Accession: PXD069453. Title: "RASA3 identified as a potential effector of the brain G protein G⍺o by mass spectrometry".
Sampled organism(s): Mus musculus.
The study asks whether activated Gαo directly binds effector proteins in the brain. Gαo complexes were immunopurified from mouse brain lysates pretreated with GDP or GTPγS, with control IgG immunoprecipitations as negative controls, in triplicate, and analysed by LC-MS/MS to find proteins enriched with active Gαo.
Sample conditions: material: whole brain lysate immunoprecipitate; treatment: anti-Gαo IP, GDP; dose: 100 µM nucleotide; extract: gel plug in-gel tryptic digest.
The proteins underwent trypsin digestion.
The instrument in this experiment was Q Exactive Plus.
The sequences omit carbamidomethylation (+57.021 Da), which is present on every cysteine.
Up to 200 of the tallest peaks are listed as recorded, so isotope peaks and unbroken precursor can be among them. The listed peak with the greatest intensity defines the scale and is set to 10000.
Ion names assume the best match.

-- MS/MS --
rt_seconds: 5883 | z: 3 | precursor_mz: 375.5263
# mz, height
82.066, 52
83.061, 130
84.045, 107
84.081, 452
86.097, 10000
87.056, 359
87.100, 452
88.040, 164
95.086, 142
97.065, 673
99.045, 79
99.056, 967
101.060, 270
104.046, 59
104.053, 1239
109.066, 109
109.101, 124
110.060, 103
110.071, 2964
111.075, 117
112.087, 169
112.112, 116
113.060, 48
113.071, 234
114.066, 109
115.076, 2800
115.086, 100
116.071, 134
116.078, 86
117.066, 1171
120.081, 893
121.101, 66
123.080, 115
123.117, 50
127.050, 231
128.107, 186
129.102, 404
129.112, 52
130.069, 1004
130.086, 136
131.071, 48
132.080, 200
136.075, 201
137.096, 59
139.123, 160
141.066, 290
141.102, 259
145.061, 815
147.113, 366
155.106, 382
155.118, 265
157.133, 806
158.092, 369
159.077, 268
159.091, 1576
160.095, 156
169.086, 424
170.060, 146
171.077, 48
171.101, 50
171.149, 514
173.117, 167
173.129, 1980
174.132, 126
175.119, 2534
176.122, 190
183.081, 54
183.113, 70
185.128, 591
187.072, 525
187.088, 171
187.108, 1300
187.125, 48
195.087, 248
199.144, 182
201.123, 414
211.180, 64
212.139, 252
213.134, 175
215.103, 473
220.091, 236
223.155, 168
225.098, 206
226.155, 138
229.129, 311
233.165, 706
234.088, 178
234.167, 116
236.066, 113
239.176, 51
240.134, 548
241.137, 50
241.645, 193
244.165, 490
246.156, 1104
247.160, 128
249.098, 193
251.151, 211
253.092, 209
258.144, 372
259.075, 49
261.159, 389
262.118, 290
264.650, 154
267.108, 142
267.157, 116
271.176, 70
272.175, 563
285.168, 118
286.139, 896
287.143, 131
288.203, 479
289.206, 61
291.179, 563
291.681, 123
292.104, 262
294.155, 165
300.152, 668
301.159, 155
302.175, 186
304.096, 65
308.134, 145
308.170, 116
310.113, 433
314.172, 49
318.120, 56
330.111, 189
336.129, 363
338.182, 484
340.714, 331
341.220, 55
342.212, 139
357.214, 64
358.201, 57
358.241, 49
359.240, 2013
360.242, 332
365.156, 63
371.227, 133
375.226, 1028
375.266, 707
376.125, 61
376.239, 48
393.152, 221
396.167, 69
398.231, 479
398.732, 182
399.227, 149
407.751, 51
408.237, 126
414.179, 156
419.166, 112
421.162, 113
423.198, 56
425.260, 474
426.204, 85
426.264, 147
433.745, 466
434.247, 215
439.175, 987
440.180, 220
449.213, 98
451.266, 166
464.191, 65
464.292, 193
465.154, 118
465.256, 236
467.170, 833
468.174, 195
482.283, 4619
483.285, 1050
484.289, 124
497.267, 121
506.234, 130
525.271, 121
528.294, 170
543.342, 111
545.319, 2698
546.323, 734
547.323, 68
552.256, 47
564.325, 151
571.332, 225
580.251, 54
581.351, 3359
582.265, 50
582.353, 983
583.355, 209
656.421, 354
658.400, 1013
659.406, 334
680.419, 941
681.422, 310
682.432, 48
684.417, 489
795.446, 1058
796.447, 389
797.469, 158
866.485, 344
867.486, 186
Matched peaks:
86.097: immonium L/I
110.071: immonium H
545.319: y4
175.119: y1
359.240: y3
159.091: immonium W
104.053: immonium M
246.156: y2
658.400: y5
130.069: a1
439.175: a4
467.170: b4
546.323: y4+i
398.231: y6^2
87.100: immonium L/I+i
310.113: internal GDH
158.092: y1-17
659.406: y5+i
360.242: y3+i
229.129: y2-17
440.180: a4+i
468.174: b4+i
176.122: y1+i
330.111: b3
398.732: y6^2+i
234.088: b4^2
187.088: a2
528.294: y4-17
112.087: immonium R-17
88.040: immonium D
160.095: immonium W+i
264.650: y4-17^2
342.212: y3-17
247.160: y2+i
484.289: internal LWIA
111.075: immonium H+i
547.323: y4+2i
423.198: internal GDHL
580.251: b5
129.112: immonium R
131.071: a1+i
552.256: a5
Best candidate: (+26.02)-MGDHLWIAR (prob. 85%)
Calculated mass: 1123.5597 Da; Matched intensity: 39%; Protein match: Glutamine synthetase (Glul, P15105); Species: Mus musculus